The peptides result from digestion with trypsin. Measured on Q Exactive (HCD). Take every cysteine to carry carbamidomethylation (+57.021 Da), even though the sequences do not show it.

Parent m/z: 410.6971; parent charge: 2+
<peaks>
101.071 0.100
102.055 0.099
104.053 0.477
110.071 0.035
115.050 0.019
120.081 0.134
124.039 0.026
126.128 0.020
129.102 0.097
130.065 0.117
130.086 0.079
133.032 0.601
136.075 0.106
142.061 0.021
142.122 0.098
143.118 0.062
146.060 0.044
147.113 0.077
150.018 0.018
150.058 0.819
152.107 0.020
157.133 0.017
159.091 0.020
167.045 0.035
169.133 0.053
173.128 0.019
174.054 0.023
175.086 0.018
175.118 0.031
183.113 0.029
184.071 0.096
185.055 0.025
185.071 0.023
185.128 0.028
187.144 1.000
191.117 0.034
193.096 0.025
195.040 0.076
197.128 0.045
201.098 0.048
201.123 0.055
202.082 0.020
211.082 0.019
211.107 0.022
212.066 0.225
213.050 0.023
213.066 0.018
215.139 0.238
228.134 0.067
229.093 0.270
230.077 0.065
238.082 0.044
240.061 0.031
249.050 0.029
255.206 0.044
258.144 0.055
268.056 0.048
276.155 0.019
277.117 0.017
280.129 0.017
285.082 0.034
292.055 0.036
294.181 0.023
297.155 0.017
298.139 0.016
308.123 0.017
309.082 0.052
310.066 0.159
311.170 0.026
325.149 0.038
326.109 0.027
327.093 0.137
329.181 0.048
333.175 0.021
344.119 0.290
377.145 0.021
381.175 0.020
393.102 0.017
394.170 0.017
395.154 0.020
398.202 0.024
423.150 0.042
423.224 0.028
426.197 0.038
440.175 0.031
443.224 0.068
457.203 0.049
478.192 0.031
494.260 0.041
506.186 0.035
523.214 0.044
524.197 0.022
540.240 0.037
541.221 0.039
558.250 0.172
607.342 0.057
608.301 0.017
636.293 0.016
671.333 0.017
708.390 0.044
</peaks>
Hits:
* TLNNDIM: high
Modified residues: none
Calculated monoisotopic mass: 819.3797 Da
Mass error: -0.0 ppm
Intensity explained: 42%
Bond coverage: 5 of 6
From protein: Serine protease 1 (PRSS1, P00760)
Residues: 103-109
Organism: Bos taurus
Precursor neutral mass: 819.380 Da
Peptide ends: one end was not made by the enzyme
Order not shown by the fragments: T1-L2
Explained peaks: [(104.053, "M immonium"), (150.058, "y1"), (187.144, "a2"), (197.128, "b2-H2O"), (215.139, "b2"), (311.170, "b3-H2O"), (329.181, "b3"), (344.119, "internal NND"), (426.197, "b4-NH3"), (443.224, "b4"), (457.203, "internal LNND"), (540.240, "b5-H2O"), (541.221, "b5-NH3"), (558.250, "b5"), (671.333, "b6")]